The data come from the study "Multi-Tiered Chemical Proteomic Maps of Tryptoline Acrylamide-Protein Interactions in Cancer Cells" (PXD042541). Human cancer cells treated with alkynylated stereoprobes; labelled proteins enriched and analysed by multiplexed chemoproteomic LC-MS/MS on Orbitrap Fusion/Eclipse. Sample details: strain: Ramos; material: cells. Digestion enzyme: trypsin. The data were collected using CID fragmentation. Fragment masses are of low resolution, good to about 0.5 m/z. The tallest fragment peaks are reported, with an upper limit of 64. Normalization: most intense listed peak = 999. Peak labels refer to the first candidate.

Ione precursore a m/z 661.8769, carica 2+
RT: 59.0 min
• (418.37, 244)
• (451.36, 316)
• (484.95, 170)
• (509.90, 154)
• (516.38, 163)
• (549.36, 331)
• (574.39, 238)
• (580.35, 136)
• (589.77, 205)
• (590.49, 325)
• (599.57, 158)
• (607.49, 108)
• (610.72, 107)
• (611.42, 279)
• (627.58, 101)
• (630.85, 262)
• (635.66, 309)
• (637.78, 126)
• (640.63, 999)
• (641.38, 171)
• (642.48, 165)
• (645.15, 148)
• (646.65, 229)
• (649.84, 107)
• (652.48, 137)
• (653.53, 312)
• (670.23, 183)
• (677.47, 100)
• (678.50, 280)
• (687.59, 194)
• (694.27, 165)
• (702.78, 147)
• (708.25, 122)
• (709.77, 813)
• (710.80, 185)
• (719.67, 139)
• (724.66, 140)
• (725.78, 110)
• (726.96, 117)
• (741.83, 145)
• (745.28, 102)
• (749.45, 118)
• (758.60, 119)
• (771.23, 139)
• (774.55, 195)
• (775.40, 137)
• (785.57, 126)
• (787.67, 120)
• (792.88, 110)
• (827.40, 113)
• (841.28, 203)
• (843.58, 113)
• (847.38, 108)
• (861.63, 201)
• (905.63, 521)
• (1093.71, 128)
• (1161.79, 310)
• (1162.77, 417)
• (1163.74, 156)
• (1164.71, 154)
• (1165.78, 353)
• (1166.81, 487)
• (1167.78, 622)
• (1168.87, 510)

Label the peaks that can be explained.
  549.36 y4
  678.50 y5 +E
  749.45 y6 +A
  905.63 y8 +GV
  418.37 b1 +[TMTpro]-L
  574.39 b3 +GV
  774.55 b5 +AE
  861.63 b6 +S
  627.58 b4-H2O
  843.58 b6-H2O

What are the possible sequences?
[TMTpro]-LGVAESWTR (fairly confident, 95%)